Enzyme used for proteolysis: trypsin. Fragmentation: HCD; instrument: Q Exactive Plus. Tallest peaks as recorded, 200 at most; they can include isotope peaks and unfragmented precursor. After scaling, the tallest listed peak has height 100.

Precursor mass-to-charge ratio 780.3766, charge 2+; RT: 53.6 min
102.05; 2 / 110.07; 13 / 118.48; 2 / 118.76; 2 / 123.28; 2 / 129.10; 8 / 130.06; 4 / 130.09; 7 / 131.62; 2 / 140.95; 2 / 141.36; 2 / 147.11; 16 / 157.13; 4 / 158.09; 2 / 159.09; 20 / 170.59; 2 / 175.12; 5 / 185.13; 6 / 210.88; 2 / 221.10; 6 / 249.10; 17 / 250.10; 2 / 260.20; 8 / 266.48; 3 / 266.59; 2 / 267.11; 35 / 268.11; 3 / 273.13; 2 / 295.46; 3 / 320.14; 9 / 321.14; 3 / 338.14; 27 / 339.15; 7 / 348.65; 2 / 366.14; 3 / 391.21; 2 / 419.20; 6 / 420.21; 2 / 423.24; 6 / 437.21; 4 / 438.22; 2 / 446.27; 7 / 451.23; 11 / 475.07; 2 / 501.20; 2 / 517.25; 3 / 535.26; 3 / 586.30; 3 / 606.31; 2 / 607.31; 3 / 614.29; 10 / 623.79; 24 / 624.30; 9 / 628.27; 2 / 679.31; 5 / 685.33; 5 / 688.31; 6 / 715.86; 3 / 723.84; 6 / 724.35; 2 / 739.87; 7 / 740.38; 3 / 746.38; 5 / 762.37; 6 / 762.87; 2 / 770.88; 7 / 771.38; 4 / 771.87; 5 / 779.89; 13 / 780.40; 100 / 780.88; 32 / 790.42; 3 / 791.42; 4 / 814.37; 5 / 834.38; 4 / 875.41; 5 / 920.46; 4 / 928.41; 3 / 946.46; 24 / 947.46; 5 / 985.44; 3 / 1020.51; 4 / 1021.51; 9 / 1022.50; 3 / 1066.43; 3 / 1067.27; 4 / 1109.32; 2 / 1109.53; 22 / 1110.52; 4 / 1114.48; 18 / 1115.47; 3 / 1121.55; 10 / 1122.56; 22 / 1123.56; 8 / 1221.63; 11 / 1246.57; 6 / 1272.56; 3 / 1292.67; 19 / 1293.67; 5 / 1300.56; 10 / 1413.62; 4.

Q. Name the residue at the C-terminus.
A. The residue is lysine (K).

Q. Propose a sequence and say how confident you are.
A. LAEHYAENGEWIK
How sure: 99%

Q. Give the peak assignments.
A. internal-EH 267.11, internal-AEH 338.14, y10²⁺ 623.79, y8 946.46, y9 1109.53, imm. W 159.09, b10 1114.48, internal-EH-H2O 249.10, y1 147.11, imm. H 110.07, b4 451.23, b5 614.29, b11 1300.56, y10²⁺ iso1 624.30, internal-AEH-H2O 320.14, y1-H2O 129.10, y2 260.20, y1-NH3 130.09, internal-AEH iso1 339.15, y3 446.27, y11²⁺ 688.31, y10 1246.57, a4 423.24, b2 185.13, y12²⁺ 723.84, y7 875.41, prec-NH3²⁺ 771.87, y6 746.38, b6 685.33, y11-H2O²⁺ 679.31, b7 814.37, y8 iso1 947.46, y9 iso1 1110.52, a2 157.13, b12 1413.62, b8 928.41, b9 985.44, a11 1272.56, internal-EH iso1 268.11, internal-AEH-H2O iso1 321.14, a5 586.30, internal-EH-H2O iso1 250.10, imm. E 102.05